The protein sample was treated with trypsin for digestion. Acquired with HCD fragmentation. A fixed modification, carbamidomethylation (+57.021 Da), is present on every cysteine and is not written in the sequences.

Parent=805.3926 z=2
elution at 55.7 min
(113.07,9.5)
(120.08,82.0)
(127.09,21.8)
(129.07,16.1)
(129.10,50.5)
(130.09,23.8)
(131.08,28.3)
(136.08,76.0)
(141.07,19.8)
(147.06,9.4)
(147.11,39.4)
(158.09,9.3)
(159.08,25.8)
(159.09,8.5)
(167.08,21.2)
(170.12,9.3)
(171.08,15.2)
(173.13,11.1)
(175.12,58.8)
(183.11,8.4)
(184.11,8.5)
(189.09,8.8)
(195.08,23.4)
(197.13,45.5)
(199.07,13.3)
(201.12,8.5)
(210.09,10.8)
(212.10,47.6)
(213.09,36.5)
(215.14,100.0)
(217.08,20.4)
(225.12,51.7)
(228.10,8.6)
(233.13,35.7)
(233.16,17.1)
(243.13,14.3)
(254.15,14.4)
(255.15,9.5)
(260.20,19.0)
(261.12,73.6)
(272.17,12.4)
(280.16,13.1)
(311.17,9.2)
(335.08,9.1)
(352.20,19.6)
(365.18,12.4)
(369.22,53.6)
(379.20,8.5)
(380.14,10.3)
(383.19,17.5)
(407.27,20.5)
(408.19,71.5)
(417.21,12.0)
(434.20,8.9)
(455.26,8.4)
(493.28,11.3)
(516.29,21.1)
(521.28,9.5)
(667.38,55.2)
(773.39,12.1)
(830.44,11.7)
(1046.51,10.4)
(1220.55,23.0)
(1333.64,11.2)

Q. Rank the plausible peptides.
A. ELGTSEYYPYFIK
Confidence: 99%
Could also be: none in contention

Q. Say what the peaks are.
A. 147.11 y1, 260.20 y2, 407.27 y3, 667.38 y5, 830.44 y6, 243.13 b2, 129.10 y1-H2O, 130.09 y1-NH3, 225.12 b2-H2O, 383.19 b4-H2O, 215.14 a2, 380.14 int. SEY, 408.19 int. PYF, 521.28 int. PYFI, 120.08 imm. F, 136.08 imm. Y

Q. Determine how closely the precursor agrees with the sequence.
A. Against the calculated m/z of 805.3929, the error is -0.3 ppm.

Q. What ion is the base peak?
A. Identity of m/z 215.14: a2 - the first 2 residues (EL), charge 1+, minus CO.

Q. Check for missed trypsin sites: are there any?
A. There are none.

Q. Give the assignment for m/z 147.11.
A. That peak, m/z 147.11, is y1: the last residue (K), charge 1+.